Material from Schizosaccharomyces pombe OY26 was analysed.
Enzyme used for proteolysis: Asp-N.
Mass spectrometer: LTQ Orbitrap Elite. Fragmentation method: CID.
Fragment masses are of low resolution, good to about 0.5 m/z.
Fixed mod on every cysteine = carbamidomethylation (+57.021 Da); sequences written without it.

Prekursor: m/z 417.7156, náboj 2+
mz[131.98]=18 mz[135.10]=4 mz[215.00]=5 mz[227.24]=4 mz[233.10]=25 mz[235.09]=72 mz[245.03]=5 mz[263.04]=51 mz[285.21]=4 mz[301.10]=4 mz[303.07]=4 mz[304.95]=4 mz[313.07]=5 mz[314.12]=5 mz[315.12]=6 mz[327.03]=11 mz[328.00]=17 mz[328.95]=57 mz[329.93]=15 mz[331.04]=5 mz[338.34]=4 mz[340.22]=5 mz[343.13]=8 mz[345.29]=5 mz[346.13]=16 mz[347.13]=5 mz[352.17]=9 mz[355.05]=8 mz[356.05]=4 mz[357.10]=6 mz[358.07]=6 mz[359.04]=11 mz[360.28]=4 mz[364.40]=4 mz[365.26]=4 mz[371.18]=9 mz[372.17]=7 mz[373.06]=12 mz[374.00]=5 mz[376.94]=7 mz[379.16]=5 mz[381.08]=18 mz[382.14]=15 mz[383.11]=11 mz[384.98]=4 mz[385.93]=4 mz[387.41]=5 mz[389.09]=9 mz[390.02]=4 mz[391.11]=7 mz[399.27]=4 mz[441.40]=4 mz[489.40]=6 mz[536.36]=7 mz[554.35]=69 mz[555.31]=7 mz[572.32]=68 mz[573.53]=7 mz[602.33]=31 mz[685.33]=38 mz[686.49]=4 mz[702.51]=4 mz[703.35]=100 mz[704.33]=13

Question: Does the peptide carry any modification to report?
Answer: No modification to report.

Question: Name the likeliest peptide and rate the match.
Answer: DFPELTI [99%]

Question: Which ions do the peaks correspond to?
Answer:
y(1) 131.98
y(2) 233.10
a(2) 235.09
b(2)-H2O 245.03
b(2) 263.04
y(3) 346.13
y(5) 572.32
b(5) 602.33
b(6)-H2O 685.33
b(6)-H2O iso1 686.49
b(6) 703.35
b(6) iso1 704.33

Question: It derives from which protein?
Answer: V-type proton ATPase catalytic subunit A (vma1, P31406), residues 298 to 304.

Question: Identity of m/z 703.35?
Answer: The peak at m/z 703.35 is b(6): the first 6 residues (DFPELT), charge 1+.